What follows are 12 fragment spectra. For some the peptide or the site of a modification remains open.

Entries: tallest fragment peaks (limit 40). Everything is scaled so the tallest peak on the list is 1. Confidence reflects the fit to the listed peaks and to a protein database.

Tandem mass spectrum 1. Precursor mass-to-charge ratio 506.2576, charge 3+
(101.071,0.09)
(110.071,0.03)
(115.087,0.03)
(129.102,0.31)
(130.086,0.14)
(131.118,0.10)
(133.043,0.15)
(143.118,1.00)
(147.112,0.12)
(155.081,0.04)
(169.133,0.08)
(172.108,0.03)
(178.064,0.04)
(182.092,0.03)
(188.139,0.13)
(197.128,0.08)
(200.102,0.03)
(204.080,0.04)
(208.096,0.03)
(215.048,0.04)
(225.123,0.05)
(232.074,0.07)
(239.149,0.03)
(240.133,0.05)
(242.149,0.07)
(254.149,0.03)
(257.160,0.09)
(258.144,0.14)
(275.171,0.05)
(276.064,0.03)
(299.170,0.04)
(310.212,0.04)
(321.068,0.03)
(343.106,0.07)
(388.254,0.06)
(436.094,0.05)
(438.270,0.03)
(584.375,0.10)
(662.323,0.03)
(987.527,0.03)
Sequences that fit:
1. (cam)-LQAC(cam)C(cam)DKPVLQK - 0.35
What each peak is: y1 +K = 147.112, y2 +Q = 275.171, y3 +L = 388.254, y5 +PV = 584.375, y8 +C(cam)DK = 987.527, b2 +(cam)-LQ = 299.170, y1-18 = 129.102, y1-17 = 130.086, y2-18 = 257.160, y2-17 = 258.144, a1 = 143.118, int(PV-28) = 169.133, int(QA-28) = 172.108, int(PV) = 197.128, int(QA) = 200.102, int(AC(cam)-28) = 204.080, int(AC(cam)) = 232.074, int(LQ) = 242.149, int(C(cam)D) = 276.064, int(PVL) = 310.212, int(C(cam)C(cam)) = 321.068, int(C(cam)C(cam)D) = 436.094, int(PVLQ) = 438.270, Imm-Q = 101.071, Imm-C(cam) = 133.043

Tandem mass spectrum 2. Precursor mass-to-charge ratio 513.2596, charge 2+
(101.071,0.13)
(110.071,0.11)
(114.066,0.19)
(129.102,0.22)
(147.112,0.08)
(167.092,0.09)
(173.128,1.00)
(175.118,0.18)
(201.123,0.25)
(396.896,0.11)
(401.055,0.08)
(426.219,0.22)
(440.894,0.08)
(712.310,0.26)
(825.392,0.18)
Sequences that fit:
1. TVLGNDGH(cam)R - 0.70
What each peak is: y1 +R = 175.118, y3 +GH(cam) = 426.219, y6 +GND = 712.310, y7 +L = 825.392, b2 +TV = 201.123, a2 = 173.128, Imm-H = 110.071

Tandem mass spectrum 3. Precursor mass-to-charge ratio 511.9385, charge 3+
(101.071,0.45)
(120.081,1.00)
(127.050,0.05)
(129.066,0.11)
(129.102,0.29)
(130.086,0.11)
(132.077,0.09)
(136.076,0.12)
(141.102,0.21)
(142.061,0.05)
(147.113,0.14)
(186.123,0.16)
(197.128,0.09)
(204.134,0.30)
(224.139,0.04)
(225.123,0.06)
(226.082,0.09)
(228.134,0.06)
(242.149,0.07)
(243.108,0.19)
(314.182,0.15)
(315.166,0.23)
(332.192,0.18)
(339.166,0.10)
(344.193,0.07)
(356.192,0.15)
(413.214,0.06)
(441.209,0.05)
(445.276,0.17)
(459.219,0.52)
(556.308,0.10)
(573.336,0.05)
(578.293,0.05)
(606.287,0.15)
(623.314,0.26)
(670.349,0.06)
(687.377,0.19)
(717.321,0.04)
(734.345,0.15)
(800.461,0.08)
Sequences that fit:
1. (cam)-KGTDFQLNQLQGK - 0.70
What each peak is: y1 +K = 147.113, y2 +G = 204.134, y3 +Q = 332.192, y4 +L = 445.276, y5 +Q = 573.336, y6 +N = 687.377, y7 +L = 800.461, b1 +(cam)-K = 186.123, b3 +GT = 344.193, b4 +D = 459.219, b5 +F = 606.287, b6 +Q = 734.345, y1-18 = 129.102, y1-17 = 130.086, y3-18 = 314.182, y3-17 = 315.166, y5-17 = 556.308, y6-17 = 670.349, b4-18 = 441.209, b6-17 = 717.321, a5 = 578.293, int(LN) = 228.134, int(QL) = 242.149, int(NQ) = 243.108, int(QLN) = 356.192, Imm-Q = 101.071, Imm-F = 120.081

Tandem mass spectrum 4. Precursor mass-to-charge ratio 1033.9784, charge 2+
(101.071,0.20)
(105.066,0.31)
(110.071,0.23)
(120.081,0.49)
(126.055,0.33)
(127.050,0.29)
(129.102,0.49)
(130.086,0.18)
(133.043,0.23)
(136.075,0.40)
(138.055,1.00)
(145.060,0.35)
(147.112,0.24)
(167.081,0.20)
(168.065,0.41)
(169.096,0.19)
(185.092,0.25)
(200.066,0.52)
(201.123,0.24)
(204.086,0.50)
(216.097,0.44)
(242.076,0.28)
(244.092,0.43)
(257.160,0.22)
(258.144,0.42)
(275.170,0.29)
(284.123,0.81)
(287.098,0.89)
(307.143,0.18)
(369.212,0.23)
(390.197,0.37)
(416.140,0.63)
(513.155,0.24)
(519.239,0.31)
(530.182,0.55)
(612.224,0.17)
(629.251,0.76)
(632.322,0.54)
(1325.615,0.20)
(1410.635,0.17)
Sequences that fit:
1. (cam)-DNENVINEYSSILEDQK - 0.65
2. D(cam)NENVINEYSSILEDQK - 0.05
The peaks do not settle the modification site.
What each peak is (best match): y1 +K = 147.112, y2 +Q = 275.170, y3 +D = 390.197, y4 +E = 519.239, y5 +L = 632.322, y11 = 1325.615, b2 +(cam)-DN = 287.098, b3 +E = 416.140, b4 +N = 530.182, b5 +V = 629.251, y1-18 = 129.102, y1-17 = 130.086, y2-18 = 257.160, y2-17 = 258.144, b4-17 = 513.155, b5-17 = 612.224, a1 = 145.060, int(SI) = 201.123, int(NE-28) = 216.097, int(NE) = 244.092, Imm-Q = 101.071, Imm-Y = 136.075

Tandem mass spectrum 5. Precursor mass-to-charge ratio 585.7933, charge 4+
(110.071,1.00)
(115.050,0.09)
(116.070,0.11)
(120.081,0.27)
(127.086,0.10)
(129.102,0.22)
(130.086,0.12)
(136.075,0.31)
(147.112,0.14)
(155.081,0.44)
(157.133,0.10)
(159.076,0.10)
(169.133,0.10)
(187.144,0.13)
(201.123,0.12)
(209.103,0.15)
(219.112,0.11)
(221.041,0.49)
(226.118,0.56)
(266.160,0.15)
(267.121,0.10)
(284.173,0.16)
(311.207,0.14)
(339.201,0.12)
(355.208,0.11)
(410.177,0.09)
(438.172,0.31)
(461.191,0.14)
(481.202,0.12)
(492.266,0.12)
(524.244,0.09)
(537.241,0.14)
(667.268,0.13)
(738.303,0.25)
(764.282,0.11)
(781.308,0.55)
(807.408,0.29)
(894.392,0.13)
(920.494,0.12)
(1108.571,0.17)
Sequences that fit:
1. (carb)-AADHVEDLPGALSTLSDLHAHK - 0.80
What each peak is: y1 +K = 147.112, y2 +H = 284.173, y3 +A = 355.208, y4 +H = 492.266, y7 +SDL = 807.408, y8 +L = 920.494, y10 +ST = 1108.571, b1 +(carb)-A = 115.050, b4 +ADH = 438.172, b5 +V = 537.241, b7 +ED = 781.308, b8 +L = 894.392, y1-18 = 129.102, y1-17 = 130.086, y2-18 = 266.160, a4 = 410.177, int(PG-28) = 127.086, int(PG) = 155.081, int(LS) = 201.123, int(HA) = 209.103, int(PGA) = 226.118, int(LPGA) = 339.201, int(DHVE) = 481.202, Imm-H = 110.071

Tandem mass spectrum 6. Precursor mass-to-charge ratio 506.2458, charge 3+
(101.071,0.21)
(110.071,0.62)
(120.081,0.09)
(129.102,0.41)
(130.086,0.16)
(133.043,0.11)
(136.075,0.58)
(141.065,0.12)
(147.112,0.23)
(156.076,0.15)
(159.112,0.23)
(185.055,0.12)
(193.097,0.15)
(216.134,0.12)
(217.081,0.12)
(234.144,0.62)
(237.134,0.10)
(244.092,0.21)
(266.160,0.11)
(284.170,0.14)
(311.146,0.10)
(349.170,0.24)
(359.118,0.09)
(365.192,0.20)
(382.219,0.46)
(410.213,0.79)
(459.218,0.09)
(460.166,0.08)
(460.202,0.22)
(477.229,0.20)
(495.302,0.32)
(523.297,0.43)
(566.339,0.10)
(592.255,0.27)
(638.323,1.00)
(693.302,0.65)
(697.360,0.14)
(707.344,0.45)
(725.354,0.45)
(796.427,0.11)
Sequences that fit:
1. RD(-h2o)GVLDSVTDQDSK - 0.85
Modified residues: dehydration on D2 | Error: -0.6 ppm | Residues the ladder does not order: R1-G3
What each peak is: y1 +K = 147.112, y2 +S = 234.144, y3 +D = 349.170, y4 +Q = 477.229, y5 +D = 592.255, y6 +T = 693.302, b3 +RD(-h2o)G = 311.146, b3^2 = 156.076, b4 +V = 410.213, b5 +L = 523.297, b6 +D = 638.323, b7 +S = 725.354, y1-18 = 129.102, y1-17 = 130.086, y2-18 = 216.134, y4-18 = 459.218, y4-17 = 460.202, b7-18 = 707.344, a4 = 382.219, a5 = 495.302, a7 = 697.360, int(TD) = 217.081, int(DQ) = 244.092, int(DQD) = 359.118, int(TDQD) = 460.166, Imm-Q = 101.071

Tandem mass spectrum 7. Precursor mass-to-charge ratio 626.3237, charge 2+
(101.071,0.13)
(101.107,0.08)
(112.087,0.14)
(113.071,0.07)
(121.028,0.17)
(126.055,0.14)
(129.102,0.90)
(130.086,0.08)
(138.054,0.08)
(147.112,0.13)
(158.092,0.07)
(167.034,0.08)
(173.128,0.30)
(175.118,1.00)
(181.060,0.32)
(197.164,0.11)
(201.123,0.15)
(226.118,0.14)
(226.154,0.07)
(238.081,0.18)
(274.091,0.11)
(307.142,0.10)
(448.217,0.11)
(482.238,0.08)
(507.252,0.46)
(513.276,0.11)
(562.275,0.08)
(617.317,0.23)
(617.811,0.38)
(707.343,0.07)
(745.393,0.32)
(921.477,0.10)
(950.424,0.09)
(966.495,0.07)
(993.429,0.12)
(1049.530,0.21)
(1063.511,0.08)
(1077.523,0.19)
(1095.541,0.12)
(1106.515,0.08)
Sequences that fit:
1. KLQDQSNIQR with a sodium ion in place of a proton (+21.982 Da) (unlocalised) - 0.40
What each peak is: y1 +R = 175.118, y6 = 745.393, y9^2 +LQD(na) = 562.275, b4 = 507.252, b9 = 1077.523, y1-17 = 158.092, y4-17 = 513.276, y8-17 = 993.429, y9-17 = 1106.515, a1 = 101.107, a9 = 1049.530, prec-18^2 = 617.317, prec-17^2 = 617.811, Imm-Q = 101.071, Imm-R-17 = 112.087

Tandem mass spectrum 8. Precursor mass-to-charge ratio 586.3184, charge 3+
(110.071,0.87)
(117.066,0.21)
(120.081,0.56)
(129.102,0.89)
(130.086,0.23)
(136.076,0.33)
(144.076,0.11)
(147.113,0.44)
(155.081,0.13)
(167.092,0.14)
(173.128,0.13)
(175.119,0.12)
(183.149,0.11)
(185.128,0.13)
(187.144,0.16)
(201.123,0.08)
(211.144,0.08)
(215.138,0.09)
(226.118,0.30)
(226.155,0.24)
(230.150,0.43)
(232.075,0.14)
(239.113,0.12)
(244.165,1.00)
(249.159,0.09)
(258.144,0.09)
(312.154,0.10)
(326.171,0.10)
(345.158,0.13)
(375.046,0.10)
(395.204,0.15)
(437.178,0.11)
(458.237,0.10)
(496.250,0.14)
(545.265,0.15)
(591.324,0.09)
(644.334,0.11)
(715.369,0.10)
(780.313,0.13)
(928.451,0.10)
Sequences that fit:
1. (cam)-SIHTLFGDKLC(cam)AIPK - 0.30
2. SIH(cam)TLFGDKLC(cam)AIPK - 0.10
The peaks do not settle the modification site.
What each peak is (best match): y1 +K = 147.113, y2 +P = 244.165, b2 +(cam)-SI = 258.144, b3 +H = 395.204, b4 +T = 496.250, b8 = 928.451, y1-18 = 129.102, y1-17 = 130.086, y2-18 = 226.155, b5-18 = 591.324, a1 = 117.066, a2 = 230.150, int(IP-28) = 183.149, int(AI) = 185.128, int(TL-28) = 187.144, int(IP) = 211.144, int(TL) = 215.138, int(C(cam)A) = 232.075, int(HT) = 239.113, int(LC(cam)A) = 345.158, Imm-H = 110.071, Imm-F = 120.081

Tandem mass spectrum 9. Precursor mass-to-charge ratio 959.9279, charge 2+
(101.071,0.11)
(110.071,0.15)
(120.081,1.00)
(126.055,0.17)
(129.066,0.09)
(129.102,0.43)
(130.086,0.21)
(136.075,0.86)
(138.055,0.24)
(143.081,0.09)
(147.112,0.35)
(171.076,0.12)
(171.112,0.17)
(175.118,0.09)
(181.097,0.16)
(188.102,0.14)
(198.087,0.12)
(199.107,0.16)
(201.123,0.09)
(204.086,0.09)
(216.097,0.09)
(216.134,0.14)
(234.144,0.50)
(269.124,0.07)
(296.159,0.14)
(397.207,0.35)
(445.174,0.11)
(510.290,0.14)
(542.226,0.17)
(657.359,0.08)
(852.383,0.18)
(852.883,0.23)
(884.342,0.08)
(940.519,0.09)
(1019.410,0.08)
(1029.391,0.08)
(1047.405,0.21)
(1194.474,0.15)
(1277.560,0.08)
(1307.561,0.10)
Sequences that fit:
1. NTPPTMD(-h2o)TDGSYFLYSK - 0.15
2. NTPPTMDTD(-h2o)GSYFLYSK - 0.15
The peaks do not settle the modification site.
What each peak is (best match): y1 +K = 147.112, y2 +S = 234.144, y3 +Y = 397.207, y4 +L = 510.290, y5 +F = 657.359, y11 = 1277.560, y15^2 = 852.383, b2 +NT = 216.097, y1-18 = 129.102, y1-17 = 130.086, y2-18 = 216.134, b2-18 = 198.087, a2 = 188.102, int(TP-28) = 171.112, int(TP-18) = 181.097, int(TP) = 199.107, int(TPP) = 296.159, Imm-F = 120.081, Imm-Y = 136.075, y15^2+i = 852.883

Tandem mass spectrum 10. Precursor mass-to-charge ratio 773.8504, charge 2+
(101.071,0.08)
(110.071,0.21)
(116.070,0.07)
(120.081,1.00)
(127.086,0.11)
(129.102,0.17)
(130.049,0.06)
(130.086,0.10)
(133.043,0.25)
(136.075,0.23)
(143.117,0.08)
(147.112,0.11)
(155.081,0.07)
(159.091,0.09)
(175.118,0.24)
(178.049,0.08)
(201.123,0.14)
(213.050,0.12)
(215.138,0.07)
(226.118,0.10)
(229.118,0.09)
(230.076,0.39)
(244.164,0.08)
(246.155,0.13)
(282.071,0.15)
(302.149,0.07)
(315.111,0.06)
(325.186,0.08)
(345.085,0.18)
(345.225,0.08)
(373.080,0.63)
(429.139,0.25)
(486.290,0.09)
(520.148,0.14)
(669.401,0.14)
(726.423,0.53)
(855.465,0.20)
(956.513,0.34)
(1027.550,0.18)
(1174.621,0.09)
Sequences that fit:
1. DN(-nh3)C(cam)FATEGPNLVAR - 0.75
What each peak is: y1 +R = 175.118, y2 +A = 246.155, y3 +V = 345.225, y6 +PNL = 669.401, y7 +G = 726.423, y8 +E = 855.465, y9 +T = 956.513, y10 +A = 1027.550, y11 +F = 1174.621, b2 +DN(-nh3) = 213.050, b3 +C(cam) = 373.080, b4 +F = 520.148, a3 = 345.085, int(GP-28) = 127.086, int(GP) = 155.081, int(PNL) = 325.186, Imm-F = 120.081, Imm-C(cam) = 133.043

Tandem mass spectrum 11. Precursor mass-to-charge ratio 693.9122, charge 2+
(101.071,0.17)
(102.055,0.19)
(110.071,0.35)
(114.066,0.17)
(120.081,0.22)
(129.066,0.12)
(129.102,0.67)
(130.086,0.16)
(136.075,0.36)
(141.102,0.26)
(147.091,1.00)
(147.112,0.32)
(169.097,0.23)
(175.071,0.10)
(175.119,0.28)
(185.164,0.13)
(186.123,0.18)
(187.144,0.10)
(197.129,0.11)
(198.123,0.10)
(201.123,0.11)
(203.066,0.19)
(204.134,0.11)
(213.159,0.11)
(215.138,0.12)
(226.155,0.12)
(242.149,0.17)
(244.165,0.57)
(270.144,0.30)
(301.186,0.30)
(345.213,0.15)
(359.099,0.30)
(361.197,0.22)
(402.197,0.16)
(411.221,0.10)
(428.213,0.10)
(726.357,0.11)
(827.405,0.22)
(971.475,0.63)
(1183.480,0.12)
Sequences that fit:
1. (cam)-TKDVLTITLTPK - 0.35
What each peak is: y1 +K = 147.112, y2 +P = 244.165, y3 +T = 345.213, b3 +(cam)-TKD = 402.197, y1-18 = 129.102, y1-17 = 130.086, y2-18 = 226.155, b2-17 = 270.144

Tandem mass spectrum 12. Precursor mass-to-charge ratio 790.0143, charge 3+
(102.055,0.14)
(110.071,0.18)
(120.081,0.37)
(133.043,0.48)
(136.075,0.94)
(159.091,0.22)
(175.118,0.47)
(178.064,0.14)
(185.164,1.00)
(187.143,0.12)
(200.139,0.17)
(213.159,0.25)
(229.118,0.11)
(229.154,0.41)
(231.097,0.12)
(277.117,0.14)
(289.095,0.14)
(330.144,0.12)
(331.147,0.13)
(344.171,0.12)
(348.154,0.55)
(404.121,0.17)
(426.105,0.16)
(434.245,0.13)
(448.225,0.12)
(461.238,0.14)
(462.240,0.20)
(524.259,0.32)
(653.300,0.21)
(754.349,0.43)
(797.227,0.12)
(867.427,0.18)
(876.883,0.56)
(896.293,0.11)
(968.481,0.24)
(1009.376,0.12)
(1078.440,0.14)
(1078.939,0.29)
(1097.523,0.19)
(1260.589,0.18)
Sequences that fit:
1. LVC(cam)QDPC(cam)NVYETLTEYWR plus a sodium ion in place of a proton (+21.982 Da), site not determined - 0.90
What each peak is: y1 +R = 175.118, y3 +YW = 524.259, y4 +E = 653.300, y5 +T = 754.349, y6 +L = 867.427, y7 +T = 968.481, y8 +E = 1097.523, y9 +Y = 1260.589, y16^2 = 1078.440, b2 +LV = 213.159, b8 = 1009.376, y2-17 = 344.171, a2 = 185.164, int(ET) = 231.097, int(C(cam)Q) = 289.095, int(C(cam)QD(na)) = 426.105, Imm-E = 102.055, Imm-C(cam) = 133.043, Imm-Y = 136.075, Imm-W = 159.091, y16^2+i = 1078.939

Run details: Species: Rattus norvegicus. The peptides come from proteins digested with trypsin.